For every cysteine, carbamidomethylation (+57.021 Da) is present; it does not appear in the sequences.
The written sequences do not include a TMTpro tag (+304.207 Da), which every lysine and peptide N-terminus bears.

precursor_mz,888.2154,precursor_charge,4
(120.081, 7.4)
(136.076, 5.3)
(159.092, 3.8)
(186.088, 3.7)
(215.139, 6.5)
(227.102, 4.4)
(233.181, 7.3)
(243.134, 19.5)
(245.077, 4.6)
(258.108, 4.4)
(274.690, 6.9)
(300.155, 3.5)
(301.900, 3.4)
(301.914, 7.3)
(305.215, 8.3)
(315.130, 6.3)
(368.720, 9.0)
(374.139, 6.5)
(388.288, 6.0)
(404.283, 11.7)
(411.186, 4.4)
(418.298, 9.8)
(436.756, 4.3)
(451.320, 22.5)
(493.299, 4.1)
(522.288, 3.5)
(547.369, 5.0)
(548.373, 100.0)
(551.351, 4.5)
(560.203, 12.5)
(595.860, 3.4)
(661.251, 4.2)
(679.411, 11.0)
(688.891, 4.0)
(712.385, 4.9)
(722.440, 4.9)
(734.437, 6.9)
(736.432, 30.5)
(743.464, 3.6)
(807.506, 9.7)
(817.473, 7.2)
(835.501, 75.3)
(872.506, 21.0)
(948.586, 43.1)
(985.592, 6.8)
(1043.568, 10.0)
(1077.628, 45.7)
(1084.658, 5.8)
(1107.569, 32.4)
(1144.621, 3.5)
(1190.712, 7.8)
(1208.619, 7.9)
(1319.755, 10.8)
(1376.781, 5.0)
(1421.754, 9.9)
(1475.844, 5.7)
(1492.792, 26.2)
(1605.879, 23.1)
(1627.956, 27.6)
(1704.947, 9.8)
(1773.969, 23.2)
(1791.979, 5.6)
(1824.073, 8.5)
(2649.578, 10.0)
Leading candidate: VFQGVLELEGVEGQELFYTPEM(+15.99)ADPK
Confidence: 99%
Calculated monoisotopic mass: 3548.8246 Da
Precursor error: +2.2 ppm
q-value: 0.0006
Order taken from the database: E12-Y18, P20-M22, A23-D24
Peak annotations:
(120.081, 7.4) [imm. F]
(136.076, 5.3) [imm. Y]
(159.092, 3.8) [none]
(186.088, 3.7) [int. QG]
(215.139, 6.5) [int. LE-CO]
(227.102, 4.4) [int. PE]
(233.181, 7.3) [none]
(243.134, 19.5) [int. LE]
(245.077, 4.6) [none]
(258.108, 4.4) [int. QE]
(274.690, 6.9) [y2^2]
(300.155, 3.5) [int. LEG]
(301.900, 3.4) [none]
(301.914, 7.3) [none]
(305.215, 8.3) [whole tag]
(315.130, 6.3) [int. EGQ]
(368.720, 9.0) [none]
(374.139, 6.5) [int. PEM(+15.99)]
(388.288, 6.0) [none]
(404.283, 11.7) [b1]
(411.186, 4.4) [none]
(418.298, 9.8) [none]
(436.756, 4.3) [none]
(451.320, 22.5) [y1]
(493.299, 4.1) [none]
(522.288, 3.5) [none]
(547.369, 5.0) [none]
(548.373, 100.0) [y2]
(551.351, 4.5) [b2]
(560.203, 12.5) [int. PEM(+15.99)AD]
(595.860, 3.4) [none]
(661.251, 4.2) [none]
(679.411, 11.0) [b3]
(688.891, 4.0) [none]
(712.385, 4.9) [none]
(722.440, 4.9) [none]
(734.437, 6.9) [y4]
(736.432, 30.5) [b4]
(743.464, 3.6) [none]
(807.506, 9.7) [a5]
(817.473, 7.2) [y5-CH4SO]
(835.501, 75.3) [b5]
(872.506, 21.0) [none]
(948.586, 43.1) [b6]
(985.592, 6.8) [none]
(1043.568, 10.0) [y7-CH4SO]
(1077.628, 45.7) [b7]
(1084.658, 5.8) [none]
(1107.569, 32.4) [y7]
(1144.621, 3.5) [y8-CH4SO]
(1190.712, 7.8) [b8]
(1208.619, 7.9) [y8]
(1319.755, 10.8) [b9]
(1376.781, 5.0) [b10]
(1421.754, 9.9) [none]
(1475.844, 5.7) [b11]
(1492.792, 26.2) [none]
(1605.879, 23.1) [none]
(1627.956, 27.6) [none]
(1704.947, 9.8) [none]
(1773.969, 23.2) [none]
(1791.979, 5.6) [none]
(1824.073, 8.5) [none]
(2649.578, 10.0) [none]

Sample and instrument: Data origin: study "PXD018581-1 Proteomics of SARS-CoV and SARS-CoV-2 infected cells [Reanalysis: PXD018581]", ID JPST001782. The proteins had been digested by trypsin. Analysis was carried out on Q Exactive HF-X.